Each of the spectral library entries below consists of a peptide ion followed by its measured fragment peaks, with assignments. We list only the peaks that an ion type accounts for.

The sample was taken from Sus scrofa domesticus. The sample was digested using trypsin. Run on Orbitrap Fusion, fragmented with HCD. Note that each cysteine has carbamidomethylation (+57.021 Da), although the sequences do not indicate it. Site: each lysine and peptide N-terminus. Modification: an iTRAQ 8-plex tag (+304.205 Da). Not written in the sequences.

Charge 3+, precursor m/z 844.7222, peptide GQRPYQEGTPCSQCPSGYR
175.1190:44.4% <y1+>; 230.0952:17.6% <internal PC-CO>; 258.0893:28.8% <internal PC>; 473.1833:12.4% <internal PCSQ>; 490.2878:17.7% <b2+>;
517.7855:24.6% <b6++>; 562.2631:21.3% <y5-NH3+>; 579.2891:74.3% <y5+>; 582.3049:23.1% <b7++>; 606.2499:34.9% <y10++>;
610.8182:61.3% <b8++>; 629.3627:37.9% <b3-NH3+>; 646.3951:13.2% <b3+>; 652.3298:13.6% <b9-H2O++>; 661.3420:50.6% <b9++>;
739.3176:42.5% <y6+>; 789.8888:11.9% <b11++>; 833.3920:11.6% <b12++>; 839.0568:36.0% <precursor-NH3+++>; 850.3456:12.0% <y7-NH3+>;
867.3749:13.1% <y7+>; 889.4700:14.0% <b5-NH3+>; 897.4198:11.7% <b13++>; 954.4082:71.2% <y8+>; 1211.4938:100.0% <y10+>;
1303.6669:16.7% <b9-H2O+>; 1321.6685:26.0% <b9+>; 1369.5566:18.5% <y12+>
Reliability: confident